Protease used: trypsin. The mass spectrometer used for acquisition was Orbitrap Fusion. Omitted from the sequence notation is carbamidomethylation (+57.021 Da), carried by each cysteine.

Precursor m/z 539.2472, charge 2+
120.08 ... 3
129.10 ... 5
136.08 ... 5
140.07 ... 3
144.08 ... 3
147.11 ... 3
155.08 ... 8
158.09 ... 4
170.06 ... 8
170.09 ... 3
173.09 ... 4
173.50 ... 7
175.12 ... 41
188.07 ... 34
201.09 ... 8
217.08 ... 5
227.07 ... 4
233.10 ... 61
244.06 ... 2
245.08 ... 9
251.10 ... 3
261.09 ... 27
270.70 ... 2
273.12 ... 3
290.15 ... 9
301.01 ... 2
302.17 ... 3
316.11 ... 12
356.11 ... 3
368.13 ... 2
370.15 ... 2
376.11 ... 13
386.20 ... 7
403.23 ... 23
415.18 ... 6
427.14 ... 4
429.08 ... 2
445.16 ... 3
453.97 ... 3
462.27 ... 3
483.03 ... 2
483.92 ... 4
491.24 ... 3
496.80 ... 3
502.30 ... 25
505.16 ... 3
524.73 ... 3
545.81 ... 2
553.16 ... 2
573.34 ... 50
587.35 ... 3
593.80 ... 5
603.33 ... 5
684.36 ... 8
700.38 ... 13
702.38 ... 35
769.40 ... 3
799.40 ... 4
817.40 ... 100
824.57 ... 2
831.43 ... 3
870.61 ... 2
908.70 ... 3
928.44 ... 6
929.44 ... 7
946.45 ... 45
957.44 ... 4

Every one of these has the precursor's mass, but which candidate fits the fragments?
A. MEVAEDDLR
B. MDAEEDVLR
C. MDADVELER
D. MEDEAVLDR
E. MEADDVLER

Answer: D

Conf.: confident, 99%
Fragment assignments: 158.09 (y1-NH3); 173.09 (int EA-CO); 175.12 (y1); 201.09 (int EA); 217.08 (int ED-CO); 227.07 (int ED-H2O); 233.10 (a2); 245.08 (int ED); 261.09 (b2); 273.12 (y2-NH3); 290.15 (y2); 316.11 (int DEA); 376.11 (b3); 386.20 (y3-NH3); 403.23 (y3); 415.18 (int DEAV); 502.30 (y4); 505.16 (b4); 573.34 (y5); 684.36 (y6-H2O); 702.38 (y6); 799.40 (y7-H2O); 817.40 (y7); 928.44 (y8-H2O); 929.44 (y8-H2O+i); 946.45 (y8)